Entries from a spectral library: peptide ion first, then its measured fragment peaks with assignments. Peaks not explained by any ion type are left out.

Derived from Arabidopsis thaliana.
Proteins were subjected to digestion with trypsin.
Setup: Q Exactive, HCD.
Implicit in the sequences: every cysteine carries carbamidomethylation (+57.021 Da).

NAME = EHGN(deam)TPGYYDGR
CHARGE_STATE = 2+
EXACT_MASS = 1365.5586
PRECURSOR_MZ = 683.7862
(175.1189,5) "y1"
(195.0874,3) "int. HG"
(232.1405,41) "y2"
(239.1133,6) "a2"
(249.0982,47) "b2-H2O"
(267.1089,64) "b2"
(306.1199,10) "b3-H2O"
(324.1302,18) "b3"
(347.1667,3) "y3"
(411.1612,4) "a4"
(414.1872,3) "y7²⁺"
(421.1471,19) "b4-H2O"
(439.1571,13) "b4"
(510.2321,8) "y4"
(512.2086,3) "a5"
(522.1940,31) "b5-H2O"
(540.2040,16) "b5"
(596.2355,4) "int. PGYYD"
(619.2635,29) "y11²⁺"
(674.7807,79) "prec-H2O²⁺"
(730.3104,6) "y6"
(827.3680,100) "y7"
(928.4162,56) "y8"
(1043.4431,20) "y9"
(1082.4608,5) "y10-H2O"
(1100.4646,85) "y10"
(1135.4291,5) "b10"
$$$$
Estimated probability: 0.99